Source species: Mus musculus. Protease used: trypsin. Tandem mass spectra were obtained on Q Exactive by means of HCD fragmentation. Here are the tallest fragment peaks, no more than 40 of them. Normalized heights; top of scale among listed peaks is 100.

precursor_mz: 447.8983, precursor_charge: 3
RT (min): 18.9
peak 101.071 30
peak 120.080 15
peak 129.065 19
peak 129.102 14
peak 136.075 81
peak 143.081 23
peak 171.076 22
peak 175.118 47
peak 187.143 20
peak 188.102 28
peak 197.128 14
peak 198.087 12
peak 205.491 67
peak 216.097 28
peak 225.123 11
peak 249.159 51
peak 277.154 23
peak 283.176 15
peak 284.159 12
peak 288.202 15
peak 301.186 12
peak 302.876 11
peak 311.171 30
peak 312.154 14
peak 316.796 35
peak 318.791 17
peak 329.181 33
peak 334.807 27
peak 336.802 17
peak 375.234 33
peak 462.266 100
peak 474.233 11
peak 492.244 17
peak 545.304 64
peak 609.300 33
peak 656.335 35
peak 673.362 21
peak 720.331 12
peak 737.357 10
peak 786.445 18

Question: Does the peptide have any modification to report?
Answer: Yes; oxidation on M7.

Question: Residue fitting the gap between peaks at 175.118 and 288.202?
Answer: The spacing comes out at 113.084. That corresponds to leucine or isoleucine (L/I), residue mass 113.084.

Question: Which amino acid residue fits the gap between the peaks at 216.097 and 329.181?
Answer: The gap equals 113.084 and corresponds to leucine or isoleucine (L/I), which has a residue mass of 113.084.

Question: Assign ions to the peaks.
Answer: 101.071 is imm Q, 136.075 is imm Y, 175.118 is y1, 188.102 is a2, 198.087 is b2-H2O, 216.097 is b2, 249.159 is int LY-CO, 277.154 is int LY, 288.202 is y2, 301.186 is a3, 311.171 is b3-H2O, 312.154 is b3-NH3, 329.181 is b3, 375.234 is y3, 462.266 is y4, 474.233 is b4-H2O, 492.244 is b4, 545.304 is y5-CH4SO, 609.300 is y5, 673.362 is y6-CH4SO, 720.331 is y6-NH3, 737.357 is y6, 786.445 is y7-CH4SO

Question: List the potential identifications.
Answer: NTLYLQM[Oxidation]SSLR
Assignment confidence: very high

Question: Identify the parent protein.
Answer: Ig heavy chain V region 5-76 (P18529), residues 96 to 106; it is shared, with other genes numbering 14.

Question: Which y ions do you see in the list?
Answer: y1, y2, y3, y4, y5 and y6.

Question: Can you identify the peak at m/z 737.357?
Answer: That peak, m/z 737.357, is y6: the last 6 residues (QMSSLR), charge 1+.

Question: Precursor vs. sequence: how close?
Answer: Theory gives m/z 447.8992; the error is then -2.1 ppm.